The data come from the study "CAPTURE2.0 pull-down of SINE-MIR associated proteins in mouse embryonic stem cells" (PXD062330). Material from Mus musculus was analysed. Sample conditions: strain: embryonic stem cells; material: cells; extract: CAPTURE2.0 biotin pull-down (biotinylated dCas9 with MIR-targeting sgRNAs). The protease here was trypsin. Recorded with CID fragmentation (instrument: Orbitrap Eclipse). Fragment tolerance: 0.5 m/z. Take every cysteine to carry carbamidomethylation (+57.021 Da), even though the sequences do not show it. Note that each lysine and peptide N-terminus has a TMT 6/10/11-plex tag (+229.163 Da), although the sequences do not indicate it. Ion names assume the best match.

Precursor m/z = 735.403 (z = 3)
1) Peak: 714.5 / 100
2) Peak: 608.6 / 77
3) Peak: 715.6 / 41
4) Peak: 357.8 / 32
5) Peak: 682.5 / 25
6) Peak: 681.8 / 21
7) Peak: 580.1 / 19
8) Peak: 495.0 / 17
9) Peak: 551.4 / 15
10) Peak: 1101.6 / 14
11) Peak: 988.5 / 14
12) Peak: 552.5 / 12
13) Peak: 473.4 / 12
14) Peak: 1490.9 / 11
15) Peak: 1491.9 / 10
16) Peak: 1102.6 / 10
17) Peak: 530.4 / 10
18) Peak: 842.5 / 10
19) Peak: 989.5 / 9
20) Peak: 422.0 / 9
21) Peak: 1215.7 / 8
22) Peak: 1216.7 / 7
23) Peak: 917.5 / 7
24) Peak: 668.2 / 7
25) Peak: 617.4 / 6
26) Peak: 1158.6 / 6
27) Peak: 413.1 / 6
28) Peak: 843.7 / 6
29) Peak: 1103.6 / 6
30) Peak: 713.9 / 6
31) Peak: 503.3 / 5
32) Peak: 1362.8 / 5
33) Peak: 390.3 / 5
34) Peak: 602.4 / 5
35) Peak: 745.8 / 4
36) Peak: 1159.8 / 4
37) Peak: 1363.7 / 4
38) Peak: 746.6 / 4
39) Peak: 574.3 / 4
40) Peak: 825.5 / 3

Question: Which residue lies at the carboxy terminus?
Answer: Lysine, written K.

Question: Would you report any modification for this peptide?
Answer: No.

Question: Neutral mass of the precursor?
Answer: M = (m/z − 1.00728) × 3 = 2203.187 Da.

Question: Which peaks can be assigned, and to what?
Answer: 473.4 y2 +PK; 530.4 y3 +G; 617.4 y4 +S; 714.5 y5 +P; 357.8 y5++; 842.5 y6 +Q; 422.0 y6++; 602.4 b3 +QMI; 917.5 b5 +EW; 988.5 b6 +A; 1101.6 b7 +L; 551.4 b7++; 1158.6 b8 +G; 580.1 b8++; 1215.7 b9 +G; 1362.8 b10 +F; 681.8 b10++; 1490.9 b11 +Q; 745.8 b11++; 825.5 y6-NH3; 574.3 a3; 495.0 b6++ or y7++; 608.6 b9++ or y10++; 715.6 y5 iso1; 1102.6 b7 iso1; 1159.8 b8 iso1; 1363.7 b10 iso1; 1491.9 b11 iso1

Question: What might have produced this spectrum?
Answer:
#1 QMIEWALGGFQPSGPK (99%)